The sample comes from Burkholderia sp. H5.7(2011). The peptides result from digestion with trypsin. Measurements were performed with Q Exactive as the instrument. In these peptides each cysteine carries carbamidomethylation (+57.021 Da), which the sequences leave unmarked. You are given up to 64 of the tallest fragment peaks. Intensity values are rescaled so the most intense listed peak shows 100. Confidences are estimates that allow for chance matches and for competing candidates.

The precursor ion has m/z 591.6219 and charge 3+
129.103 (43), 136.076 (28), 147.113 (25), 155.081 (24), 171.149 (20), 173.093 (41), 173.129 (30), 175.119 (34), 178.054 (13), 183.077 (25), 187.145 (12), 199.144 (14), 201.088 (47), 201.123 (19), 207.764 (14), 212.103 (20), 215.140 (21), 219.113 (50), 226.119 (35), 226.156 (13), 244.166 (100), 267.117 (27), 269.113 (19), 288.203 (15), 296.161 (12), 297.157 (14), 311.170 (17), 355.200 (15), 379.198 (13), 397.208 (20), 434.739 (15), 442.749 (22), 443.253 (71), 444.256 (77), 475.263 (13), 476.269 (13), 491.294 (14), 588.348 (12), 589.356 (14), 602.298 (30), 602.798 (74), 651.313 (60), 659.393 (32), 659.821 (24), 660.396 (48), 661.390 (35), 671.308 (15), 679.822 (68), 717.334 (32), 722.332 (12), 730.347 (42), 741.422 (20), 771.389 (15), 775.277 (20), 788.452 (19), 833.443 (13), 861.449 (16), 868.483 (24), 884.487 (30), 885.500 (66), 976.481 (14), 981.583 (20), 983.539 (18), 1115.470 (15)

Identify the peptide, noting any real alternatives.
EALTGPNNDSSKWEPK
Probability correct: 99%

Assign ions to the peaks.
y1+: 147.113
y2+: 244.166
y7+: 861.449
y8+: 976.481
y11++: 651.313
y12++: 679.822
y13++: 730.347
b2+: 201.088
y1-H2O+: 129.103
y2-H2O+: 226.156
y3-H2O+: 355.200
y6-NH3++: 379.198
y12-NH3++: 671.308
b2-H2O+: 183.077
b3-H2O+: 296.161
b4-H2O+: 397.208
a2+: 173.093

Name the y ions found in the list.
y1, y2, y7, y8, y11, y12 and y13.

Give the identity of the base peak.
Assignment for m/z 244.166: y2+, i.e. the last 2 residues (PK), charge 1+.